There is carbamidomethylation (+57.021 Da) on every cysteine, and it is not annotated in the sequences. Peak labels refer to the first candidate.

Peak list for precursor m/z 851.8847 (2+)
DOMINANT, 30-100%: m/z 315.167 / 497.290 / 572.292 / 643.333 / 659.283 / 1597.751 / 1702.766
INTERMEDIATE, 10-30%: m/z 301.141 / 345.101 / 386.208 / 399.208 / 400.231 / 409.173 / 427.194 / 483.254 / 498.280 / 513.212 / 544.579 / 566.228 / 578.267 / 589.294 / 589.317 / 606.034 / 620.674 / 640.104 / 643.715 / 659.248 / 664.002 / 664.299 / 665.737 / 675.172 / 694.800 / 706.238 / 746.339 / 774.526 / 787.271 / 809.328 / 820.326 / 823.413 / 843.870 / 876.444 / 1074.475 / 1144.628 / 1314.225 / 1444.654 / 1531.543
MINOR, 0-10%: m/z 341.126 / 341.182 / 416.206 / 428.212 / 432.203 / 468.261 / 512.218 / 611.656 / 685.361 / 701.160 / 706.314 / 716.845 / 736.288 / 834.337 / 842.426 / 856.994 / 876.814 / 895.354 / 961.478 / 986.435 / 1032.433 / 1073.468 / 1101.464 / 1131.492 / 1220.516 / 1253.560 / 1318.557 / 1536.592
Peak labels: 572.292: y5; 643.333: y6; 1073.468: y10; 659.283: y12++; 694.800: y13++; 315.167: b3; 386.208: b4; 483.254: b5; 1253.560: y12-CH4SO
Top hit: SLNAPM(ox)GEDEAPWGGR, 90%
PTMs: oxidation on M6
Mass error: +7.7 ppm
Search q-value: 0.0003
Protein: Acyl-CoA dehydrogenase (CCNA_02128, A0A0H3CB66)
Organism: Caulobacter vibrioides
Neutral mass: 1701.755 Da

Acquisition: Species of origin: Caulobacter vibrioides NA1000. Conditions of this sample: strain: NA1000; material: whole cells. Proteins were proteolysed with trypsin. Measured on timsTOF Pro.